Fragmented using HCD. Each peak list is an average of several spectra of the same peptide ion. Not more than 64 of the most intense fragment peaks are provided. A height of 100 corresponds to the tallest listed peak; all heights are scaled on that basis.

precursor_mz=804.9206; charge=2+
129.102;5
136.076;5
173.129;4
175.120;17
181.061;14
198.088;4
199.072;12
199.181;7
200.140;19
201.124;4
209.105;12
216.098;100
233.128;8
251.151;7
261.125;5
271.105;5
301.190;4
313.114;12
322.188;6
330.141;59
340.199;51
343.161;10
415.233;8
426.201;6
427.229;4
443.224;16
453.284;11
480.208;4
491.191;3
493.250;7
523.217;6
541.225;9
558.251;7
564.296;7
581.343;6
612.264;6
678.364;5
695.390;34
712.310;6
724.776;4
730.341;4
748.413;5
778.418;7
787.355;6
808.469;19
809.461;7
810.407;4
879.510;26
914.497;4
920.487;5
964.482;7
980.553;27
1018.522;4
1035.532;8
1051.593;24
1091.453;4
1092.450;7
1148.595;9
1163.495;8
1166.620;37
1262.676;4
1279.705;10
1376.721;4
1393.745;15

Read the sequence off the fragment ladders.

At charge 2+, a precursor m/z of 804.9206 gives a neutral mass of 1607.827 Da.

Start at 19.018 (water plus a proton) and follow the y series from the C-terminus:
y ion 340.199: +321.181 = an open gap
y ion 453.284: +113.085 = L/I
y ion 581.343: +128.059 = Q
y ion 695.390: +114.047 = N
y ion 808.469: +113.079 = L/I
y ion 879.510: +71.041 = A
y ion 980.553: +101.043 = T
y ion 1051.593: +71.040 = A
y ion 1166.620: +115.027 = D
y ion 1279.705: +113.085 = L/I
y ion 1393.745: +114.040 = N
From the last y ion to the whole peptide (MH+): 215.09 = perhaps N + T, or Q + S (order unknown)

The b-ion series, read from the N-terminus, with a start of 1.007 (one proton):
b2 216.098: +215.091 = perhaps N + T, or Q + S (order unknown)
b3 330.141: +114.043 = N
b4 443.224: +113.083 = L/I
b5 558.251: +115.027 = D
b7 730.341: +172.090 = perhaps A + T (order unknown)

That gives [215.091]NLDATALNQL[321.181]; these steps do not settle the rest. Each L may be isoleucine.

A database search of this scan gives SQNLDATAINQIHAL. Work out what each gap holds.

- SQ: calculated 215.091, observed 215.091
- HAL: calculated 321.180, observed 321.181
Peptide mass: 1607.827 Da (calculated).

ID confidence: 99%
Peak assignments: y3+ (340.199) | y4+ (453.284) | y5+ (581.343) | y6+ (695.390) | y7+ (808.469) | y8+ (879.510) | y9+ (980.553) | y10+ (1051.593) | y11+ (1166.620) | y12+ (1279.705) | y13+ (1393.745) | b2+ (216.098) | b3+ (330.141) | b4+ (443.224) | b5+ (558.251) | b7+ (730.341) | y3-H2O+ (322.188) | y6-NH3+ (678.364) | y12-NH3+ (1262.676) | y13-NH3+ (1376.721) | b2-H2O+ (198.088) | b2-NH3+ (199.072) | b3-NH3+ (313.114) | b4-NH3+ (426.201) | b5-NH3+ (541.225) | b6-NH3+ (612.264) | a4+ (415.233) | internal-HA (209.105) | internal-IH (251.151) | internal-NLD (343.161) | internal-AINQ (427.229) | internal-NQIH (493.250) | y7+ iso1 (809.461)